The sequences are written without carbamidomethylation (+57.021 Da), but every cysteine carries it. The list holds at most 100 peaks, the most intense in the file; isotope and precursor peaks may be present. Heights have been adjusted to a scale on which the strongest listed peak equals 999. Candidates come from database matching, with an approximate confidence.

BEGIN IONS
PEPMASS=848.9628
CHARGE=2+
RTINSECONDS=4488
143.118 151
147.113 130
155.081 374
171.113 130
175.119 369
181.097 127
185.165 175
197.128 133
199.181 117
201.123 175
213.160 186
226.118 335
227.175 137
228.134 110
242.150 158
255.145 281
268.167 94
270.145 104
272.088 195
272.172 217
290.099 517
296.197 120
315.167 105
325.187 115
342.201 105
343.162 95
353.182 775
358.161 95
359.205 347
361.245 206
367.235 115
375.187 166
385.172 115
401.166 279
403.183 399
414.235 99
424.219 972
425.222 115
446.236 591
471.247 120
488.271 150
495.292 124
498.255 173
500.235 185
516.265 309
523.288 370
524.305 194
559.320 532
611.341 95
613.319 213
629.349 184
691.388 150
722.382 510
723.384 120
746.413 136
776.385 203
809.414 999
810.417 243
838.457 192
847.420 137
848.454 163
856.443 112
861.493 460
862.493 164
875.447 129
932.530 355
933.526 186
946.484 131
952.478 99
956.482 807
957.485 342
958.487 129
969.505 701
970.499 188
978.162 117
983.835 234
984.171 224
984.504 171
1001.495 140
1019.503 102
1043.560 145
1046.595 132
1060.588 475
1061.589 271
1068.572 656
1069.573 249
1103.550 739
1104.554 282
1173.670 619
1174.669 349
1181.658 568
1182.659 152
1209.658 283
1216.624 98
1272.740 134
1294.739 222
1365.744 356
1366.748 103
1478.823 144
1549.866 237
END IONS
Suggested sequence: SSDLLLVMSNLYTLK, probability 99%
Formula: C76H129N17O24S | Monoisotopic mass: 1695.9117 Da | Error: -0.4 ppm | Share of listed intensity explained: 24% | Bonds covered: 10 of 14 | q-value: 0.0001 | Precursor neutral mass: 1695.911 Da | Order not shown by the fragments: S1-D3, N10-L11, T13-L14
Ions assigned:
147.113  y1
272.088  b3-H2O
290.099  b3
315.167  int(SNL)
342.201  int(DLL)
361.245  y3
375.187  a4
385.172  b4-H2O
403.183  b4
488.271  a5
498.255  b5-H2O
516.265  b5
524.305  y4
611.341  b6-H2O
629.349  b6
838.457  y7
946.484  b9
952.478  y8-NH3
969.505  y8
1068.572  y9
1069.573  y9 M+1
1181.658  y10
1182.659  y10 M+1
1294.739  y11
Further peaks fit a co-eluting peptide: ATAPTSDVLYVALTSKPDGTSTLFFSYLSSPR, charge 4, m/z 848.94; its peaks: y1 175.119, y2 272.172, y3 359.205, y4 446.236, y5 559.320, y6 722.382, y7 809.414, b9 856.443, y8 956.482, b10 1019.503, y9 1103.550

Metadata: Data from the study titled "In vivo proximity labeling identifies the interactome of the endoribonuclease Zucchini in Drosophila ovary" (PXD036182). The biological source of the sample is Drosophila melanogaster. Digestion protease: trypsin. Recorded with HCD fragmentation (instrument: Orbitrap Eclipse).